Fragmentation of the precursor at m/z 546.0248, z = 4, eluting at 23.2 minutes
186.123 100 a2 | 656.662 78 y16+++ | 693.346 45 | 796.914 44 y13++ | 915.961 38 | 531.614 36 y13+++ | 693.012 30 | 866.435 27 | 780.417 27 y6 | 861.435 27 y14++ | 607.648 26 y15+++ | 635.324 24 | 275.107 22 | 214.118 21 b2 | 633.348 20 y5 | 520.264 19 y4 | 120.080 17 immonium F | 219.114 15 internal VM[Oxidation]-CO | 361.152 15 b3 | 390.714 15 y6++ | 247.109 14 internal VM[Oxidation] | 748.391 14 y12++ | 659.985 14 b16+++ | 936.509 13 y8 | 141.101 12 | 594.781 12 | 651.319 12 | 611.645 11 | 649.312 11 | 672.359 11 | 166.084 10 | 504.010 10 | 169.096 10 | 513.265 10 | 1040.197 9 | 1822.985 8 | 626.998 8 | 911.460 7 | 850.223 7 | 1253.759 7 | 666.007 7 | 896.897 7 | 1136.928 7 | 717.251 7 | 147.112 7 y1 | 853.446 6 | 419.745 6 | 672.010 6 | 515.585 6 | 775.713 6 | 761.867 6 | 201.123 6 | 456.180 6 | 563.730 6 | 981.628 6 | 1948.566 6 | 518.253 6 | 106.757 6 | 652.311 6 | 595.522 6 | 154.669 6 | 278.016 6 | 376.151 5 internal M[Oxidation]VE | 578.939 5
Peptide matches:
#1 NVM[Oxidation]VEPHRHEGVFIC[Carbamidomethyl]RGK: high
Modified residues: oxidation on M3 and carbamidomethylation on C15
Elemental formula: C93H149N31O26S2
Calculated monoisotopic mass: 2180.0731 Da
Share of listed intensity explained: 52%
Protein match: rRNA 2'-O-methyltransferase fibrillarin (FBL, P22087)
Protein's organism: Homo sapiens
Observed mass: 2180.070 Da

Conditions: The biological source of the sample is Homo sapiens. Enzyme used for proteolysis: trypsin. Fragmentation was done with HCD.